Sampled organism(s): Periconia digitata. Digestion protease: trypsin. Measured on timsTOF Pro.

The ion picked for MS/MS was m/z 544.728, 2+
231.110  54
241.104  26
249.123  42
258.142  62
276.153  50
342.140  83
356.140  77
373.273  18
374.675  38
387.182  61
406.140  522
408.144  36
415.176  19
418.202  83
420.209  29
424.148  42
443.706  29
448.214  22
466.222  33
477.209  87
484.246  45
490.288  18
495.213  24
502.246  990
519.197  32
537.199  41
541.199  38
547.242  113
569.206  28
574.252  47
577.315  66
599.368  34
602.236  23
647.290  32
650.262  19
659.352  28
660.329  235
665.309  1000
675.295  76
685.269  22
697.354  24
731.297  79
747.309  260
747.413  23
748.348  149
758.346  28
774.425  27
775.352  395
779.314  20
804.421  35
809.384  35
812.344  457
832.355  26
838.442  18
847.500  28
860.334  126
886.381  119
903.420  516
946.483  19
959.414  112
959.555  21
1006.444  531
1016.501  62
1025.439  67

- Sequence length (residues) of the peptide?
  8 residues in total.

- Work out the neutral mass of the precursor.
  From (m/z − 1.00728) × 2 we get 1087.441 Da.

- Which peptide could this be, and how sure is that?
  EFM(ox)YPEEK [99%]

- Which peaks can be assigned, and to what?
  a2+	249.123
y2-H2O+	258.142
y2+	276.153
internal PEE	356.140
y3-H2O+	387.182
b3-H2O+	406.140
b3+	424.148
y4+	502.246
internal M(ox)YPE	537.199
b4-H2O+	569.206
y5+	665.309
y6-CH4SO+	748.348
y6+	812.344
y7+	959.414